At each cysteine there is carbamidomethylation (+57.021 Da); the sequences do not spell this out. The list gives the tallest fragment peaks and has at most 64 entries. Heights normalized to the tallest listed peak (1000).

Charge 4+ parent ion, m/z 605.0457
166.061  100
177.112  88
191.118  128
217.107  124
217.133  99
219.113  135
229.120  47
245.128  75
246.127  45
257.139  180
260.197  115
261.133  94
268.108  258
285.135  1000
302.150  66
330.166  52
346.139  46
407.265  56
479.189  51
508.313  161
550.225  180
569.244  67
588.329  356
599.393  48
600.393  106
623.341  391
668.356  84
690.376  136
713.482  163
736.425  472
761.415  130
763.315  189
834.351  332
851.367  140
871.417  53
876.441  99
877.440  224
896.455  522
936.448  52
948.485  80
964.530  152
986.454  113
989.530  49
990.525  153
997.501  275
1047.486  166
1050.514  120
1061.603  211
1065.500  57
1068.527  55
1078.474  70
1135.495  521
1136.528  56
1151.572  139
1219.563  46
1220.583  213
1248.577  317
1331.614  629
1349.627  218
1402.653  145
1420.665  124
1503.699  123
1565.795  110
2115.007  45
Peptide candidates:
1. FHPDEHAPFGITATCLDTFIK [99%]
Modifications: only the fixed ones; Theoretical neutral mass: 2416.1522 Da; Intensity explained: 64%; Cleavages seen: 14 of 20; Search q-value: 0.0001; Measured neutral mass: 2416.154 Da; Order not shown by the fragments: F1-H2, P3-H6, P8-F9, I20-K21
What each peak is: 285.135 -> b2 | 1331.614 -> b12-H2O | 896.455 -> y7 | 1135.495 -> b10 | 736.425 -> y6 | 623.341 -> y5 | 834.351 -> b7 | 1248.577 -> b11 | 997.501 -> y8 | 1349.627 -> b12 | 1220.583 -> a11 | 763.315 -> b6 | 257.139 -> a2 | 550.225 -> int. PDEHA | 508.313 -> y4 | 1402.653 -> b13-H2O | 1151.572 -> y10-H2O | 1420.665 -> b13 | 1503.699 -> b14-H2O | 260.197 -> y2 | 1565.795 -> y14-H2O | 217.133 -> int. PF-CO | 245.128 -> int. PF | 1078.474 -> b9 | 302.150 -> int. PFG | 407.265 -> y3 | 330.166 -> int. LDT | 479.189 -> int. HPDE | 229.120 -> int. LD | 2115.007 -> y19-H2O

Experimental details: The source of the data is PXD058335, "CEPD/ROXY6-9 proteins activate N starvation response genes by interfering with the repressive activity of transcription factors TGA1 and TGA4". Organism(s): Arabidopsis thaliana. The sample: strain: Col-0; material: root; treatment: biotin 150 µM, 1 h; extract: streptavidin pull-down of biotinylated proteins. The peptides come from proteins digested with trypsin. Mass spectrometer: Q Exactive HF. Multiply charged fragments may be listed at their singly charged m/z, since the data were charge-deconvoluted.